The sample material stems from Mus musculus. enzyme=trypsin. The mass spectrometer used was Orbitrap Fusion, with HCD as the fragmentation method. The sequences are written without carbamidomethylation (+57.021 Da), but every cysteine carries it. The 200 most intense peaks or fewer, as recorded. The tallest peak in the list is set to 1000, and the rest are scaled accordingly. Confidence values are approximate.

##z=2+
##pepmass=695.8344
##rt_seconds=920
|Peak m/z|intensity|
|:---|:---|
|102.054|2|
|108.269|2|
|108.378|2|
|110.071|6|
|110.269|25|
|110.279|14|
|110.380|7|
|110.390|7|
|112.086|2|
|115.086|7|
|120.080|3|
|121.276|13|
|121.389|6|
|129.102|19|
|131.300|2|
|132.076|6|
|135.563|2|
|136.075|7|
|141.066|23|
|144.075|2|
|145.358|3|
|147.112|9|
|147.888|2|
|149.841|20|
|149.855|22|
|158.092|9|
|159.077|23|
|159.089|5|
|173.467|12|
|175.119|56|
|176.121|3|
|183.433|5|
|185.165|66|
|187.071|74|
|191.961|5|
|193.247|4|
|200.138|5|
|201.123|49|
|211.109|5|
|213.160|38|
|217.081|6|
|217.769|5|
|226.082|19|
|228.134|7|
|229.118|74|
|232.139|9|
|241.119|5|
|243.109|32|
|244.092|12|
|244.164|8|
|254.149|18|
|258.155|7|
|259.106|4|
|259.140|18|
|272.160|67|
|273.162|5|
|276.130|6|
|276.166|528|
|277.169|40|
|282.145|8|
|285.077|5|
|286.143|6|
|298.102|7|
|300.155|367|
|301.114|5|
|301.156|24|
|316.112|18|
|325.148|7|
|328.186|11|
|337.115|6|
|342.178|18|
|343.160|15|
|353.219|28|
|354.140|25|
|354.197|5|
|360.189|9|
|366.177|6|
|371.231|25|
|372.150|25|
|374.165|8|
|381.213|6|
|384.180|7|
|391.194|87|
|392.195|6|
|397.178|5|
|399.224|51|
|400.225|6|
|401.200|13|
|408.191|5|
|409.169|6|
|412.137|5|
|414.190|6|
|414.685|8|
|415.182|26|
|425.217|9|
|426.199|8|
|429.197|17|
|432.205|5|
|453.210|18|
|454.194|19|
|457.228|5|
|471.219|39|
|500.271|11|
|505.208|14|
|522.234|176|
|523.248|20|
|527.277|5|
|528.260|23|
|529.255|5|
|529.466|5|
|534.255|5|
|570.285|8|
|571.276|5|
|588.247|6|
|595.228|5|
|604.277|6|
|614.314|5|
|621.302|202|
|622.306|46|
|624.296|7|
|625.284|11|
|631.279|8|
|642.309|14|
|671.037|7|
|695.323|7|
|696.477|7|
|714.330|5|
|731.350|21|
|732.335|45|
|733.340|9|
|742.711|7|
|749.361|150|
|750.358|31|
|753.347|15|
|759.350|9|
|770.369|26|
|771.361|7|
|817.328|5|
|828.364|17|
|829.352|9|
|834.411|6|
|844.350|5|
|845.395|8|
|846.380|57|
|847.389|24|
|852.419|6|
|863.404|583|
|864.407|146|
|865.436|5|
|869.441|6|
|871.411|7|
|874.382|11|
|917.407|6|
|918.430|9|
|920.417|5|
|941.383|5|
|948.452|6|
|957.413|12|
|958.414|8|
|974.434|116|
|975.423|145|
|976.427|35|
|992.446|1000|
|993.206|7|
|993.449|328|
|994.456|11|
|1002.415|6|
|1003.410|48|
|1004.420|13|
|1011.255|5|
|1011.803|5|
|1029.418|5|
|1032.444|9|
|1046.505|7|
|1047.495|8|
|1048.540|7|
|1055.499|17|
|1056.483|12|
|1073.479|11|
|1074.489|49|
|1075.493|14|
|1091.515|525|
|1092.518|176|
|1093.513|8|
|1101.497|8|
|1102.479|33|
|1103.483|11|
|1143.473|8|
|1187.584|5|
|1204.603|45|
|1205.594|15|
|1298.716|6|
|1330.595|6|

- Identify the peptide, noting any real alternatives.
  ADIVENQVMDTR
Probability: 99%

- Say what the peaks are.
  y8 at 992.446, y7 at 863.404, y2 at 276.166, y9 at 1091.515, b3 at 300.155, y8 M+1 at 993.449, y5 at 621.302, y9 M+1 at 1092.518, y4 at 522.234, y6 at 749.361, y7 M+1 at 864.407, y8-NH3 at 975.423, y8-H2O at 974.434, y3 at 391.194, b2 at 187.071, internal-DI at 229.118, a3 at 272.160, internal-IV-CO at 185.165, y7-NH3 at 846.380, y1 at 175.119, b4 at 399.224, y9-NH3 at 1074.489, internal-DI-CO at 201.123, y5 M+1 at 622.306, y6-NH3 at 732.335, y10 at 1204.603, y2 M+1 at 277.169, internal-VENQ at 471.219, internal-IV at 213.160, y8-NH3 M+1 at 976.427, internal-NQ at 243.109, y6 M+1 at 750.358, b7 at 770.369, internal-ENQ-H2O at 354.140, internal-ENQ at 372.150, a4 at 371.231, b3 M+1 at 301.156, y7-NH3 M+1 at 847.389, a2 at 159.077, y6-H2O at 731.350, internal-EN-H2O at 226.082, internal-NQV at 342.178, y2-NH3 at 259.140, b7-NH3 at 753.347, internal-VEN at 343.160, b6 at 642.309, y9-NH3 M+1 at 1075.493, y4-NH3 at 505.208, internal-EN at 244.092, y8 M+2 at 994.456, internal-DIV at 328.186, b6-NH3 at 625.284, y6-NH3 M+1 at 733.340, y1-NH3 at 158.092, b3-H2O at 282.145, y9 M+2 at 1093.513, y7-H2O at 845.395, y3-NH3 at 374.165, b6-H2O at 624.296, internal-QV at 228.134, y2-H2O at 258.155, b8 at 869.441, y3 M+1 at 392.195, b4-H2O at 381.213, y5-NH3 at 604.277, internal-DT at 217.081, y6-H2O(2+) at 366.177, b4 M+1 at 400.225, a3 M+1 at 273.162, a6 at 614.314, internal-DIVE at 457.228, y7(2+) at 432.205, internal-QV-CO at 200.138, y1 M+1 at 176.121, Imm-E at 102.054, Imm-R-NH3 at 112.086

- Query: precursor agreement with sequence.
  The computed m/z is 695.8352; the error is therefore -1.1 ppm.